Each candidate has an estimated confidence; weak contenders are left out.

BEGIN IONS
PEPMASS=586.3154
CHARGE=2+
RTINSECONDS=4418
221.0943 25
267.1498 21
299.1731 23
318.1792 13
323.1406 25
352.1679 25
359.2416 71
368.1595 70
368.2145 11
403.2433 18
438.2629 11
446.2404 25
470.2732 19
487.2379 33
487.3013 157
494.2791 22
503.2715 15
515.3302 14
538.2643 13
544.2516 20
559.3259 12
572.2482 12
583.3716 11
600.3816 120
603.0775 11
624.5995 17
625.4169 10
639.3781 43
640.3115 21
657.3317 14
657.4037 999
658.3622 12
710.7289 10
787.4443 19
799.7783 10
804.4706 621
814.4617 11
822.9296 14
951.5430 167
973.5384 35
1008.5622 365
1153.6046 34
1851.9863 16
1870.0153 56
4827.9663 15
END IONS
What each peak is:
359.24 → y3
487.30 → y4
600.38 → y5
657.40 → y6
804.47 → y7
951.54 → y8
1008.56 → y9
221.09 → b2
368.16 → b3
572.25 → b5
470.27 → y4-NH3
787.44 → y7-NH3
544.25 → a5
299.17 → internal-GLQ
318.18 → internal-FGL
352.17 → internal-GFF
446.24 → internal-FGLQ
Candidates, best first:
  YGFFGLQIAR (confidence 0.99)
Elemental formula: C57H82N14O13; Calculated monoisotopic mass: 1170.6186 Da; Cleavages seen: 7 of 9; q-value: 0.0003; Order not fixed by the main ion series: I8-R10

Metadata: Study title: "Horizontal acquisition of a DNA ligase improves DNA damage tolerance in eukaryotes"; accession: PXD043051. The biological source of the sample is Adineta vaga. The sample: material: whole animal soluble protein extract. Cleaved with trypsin. Run on timsTOF Pro.